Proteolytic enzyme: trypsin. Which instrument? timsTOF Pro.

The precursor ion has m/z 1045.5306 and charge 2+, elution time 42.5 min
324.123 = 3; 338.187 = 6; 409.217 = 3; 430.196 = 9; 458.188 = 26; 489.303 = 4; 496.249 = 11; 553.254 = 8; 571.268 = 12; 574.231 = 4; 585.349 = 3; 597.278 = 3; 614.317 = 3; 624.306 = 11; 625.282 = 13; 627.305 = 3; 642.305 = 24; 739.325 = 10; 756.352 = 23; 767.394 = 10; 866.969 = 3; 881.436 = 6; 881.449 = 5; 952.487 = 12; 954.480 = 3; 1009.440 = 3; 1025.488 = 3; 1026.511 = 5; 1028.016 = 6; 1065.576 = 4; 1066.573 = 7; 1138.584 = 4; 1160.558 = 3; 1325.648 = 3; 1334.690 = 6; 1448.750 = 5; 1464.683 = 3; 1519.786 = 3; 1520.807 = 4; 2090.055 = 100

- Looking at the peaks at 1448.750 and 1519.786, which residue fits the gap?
  The gap is 71.036, which matches alanine (A), residue mass 71.037.

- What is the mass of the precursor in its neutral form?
  From (m/z − 1.00728) × 2 we get 2089.047 Da.

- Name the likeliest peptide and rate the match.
  EDNVLANPTALANGTLSAYR - near certain, 99%

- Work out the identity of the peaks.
    338.187 y2
  409.217 y3
  430.196 a4
  458.188 b4
  496.249 y4
  553.254 b5-18
  571.268 b5
  614.317 a6
  624.306 b6-18
  625.282 b6-17
  642.305 b6
  739.325 b7-17
  756.352 b7
  767.394 y7
  881.449 y8
  952.487 y9
  1025.488 b10
  1065.576 y10
  1138.584 b11
  1334.690 y13
  1448.750 y14
  1464.683 b15-17
  1519.786 y15
  2090.055 p

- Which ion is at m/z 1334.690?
  The annotation at m/z 1334.690 is y13, which stands for the last 13 residues (PTALANGTLSAYR), charge 1+.

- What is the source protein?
  TonB-dependent receptor (CCNA_03023, A0A0H3CAJ6), residues 323 to 342.

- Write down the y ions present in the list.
  y2, y3, y4, y7, y8, y9, y10, y13, y14 and y15.